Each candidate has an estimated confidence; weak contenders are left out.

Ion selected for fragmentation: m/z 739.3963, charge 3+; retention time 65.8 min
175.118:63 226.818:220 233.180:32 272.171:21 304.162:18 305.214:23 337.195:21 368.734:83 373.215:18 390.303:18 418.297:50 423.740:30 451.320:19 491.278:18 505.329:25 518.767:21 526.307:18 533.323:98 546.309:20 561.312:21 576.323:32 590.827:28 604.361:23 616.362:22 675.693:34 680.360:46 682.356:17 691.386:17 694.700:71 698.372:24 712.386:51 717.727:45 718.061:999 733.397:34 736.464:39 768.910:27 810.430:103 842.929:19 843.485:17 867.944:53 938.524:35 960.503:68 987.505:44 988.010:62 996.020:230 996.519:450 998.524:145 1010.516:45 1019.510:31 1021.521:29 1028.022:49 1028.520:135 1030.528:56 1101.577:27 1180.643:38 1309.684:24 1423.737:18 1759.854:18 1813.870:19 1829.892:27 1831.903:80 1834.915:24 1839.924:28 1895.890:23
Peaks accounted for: 175.118 y_1 +R | 304.162 y_2 +E | 736.464 y_3 +K(tmtpro) | 368.734 y_3^2 | 938.524 y_5 +SD | 526.307 y_6^2 +L | 1180.643 y_7 +E | 590.827 y_7^2 | 1309.684 y_8 +E | 1423.737 y_9 +N | 768.910 y_10^2 +L | 418.297 b_1 +(tmtpro)-L | 533.323 b_2 +D | 680.360 b_3 +M(ox) | 1021.521 b_12^2 | 616.362 b_3-CH4SO | 843.485 b_5-CH4SO | 1019.510 b_6-NH3 | 1101.577 b_7-CH4SO | 390.303 a_1 | 505.329 a_2 | 718.061 parent-CH4SO^3 | 733.397 parent-H2O^3 | 305.214 intact tag
Sequence: (tmtpro)-LDM(ox)LNEELSDK(tmtpro)ER
Estimated confidence: 99%
Molecular formula: C81[13C]14H160N20[15N]4O33S | Mass error: +0.9 ppm | Backbone bonds with an ion: 11 of 12 | Order not shown by the fragments: S9-D10

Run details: Proteolysis was carried out with trypsin. The measurements were made on Orbitrap Fusion Lumos.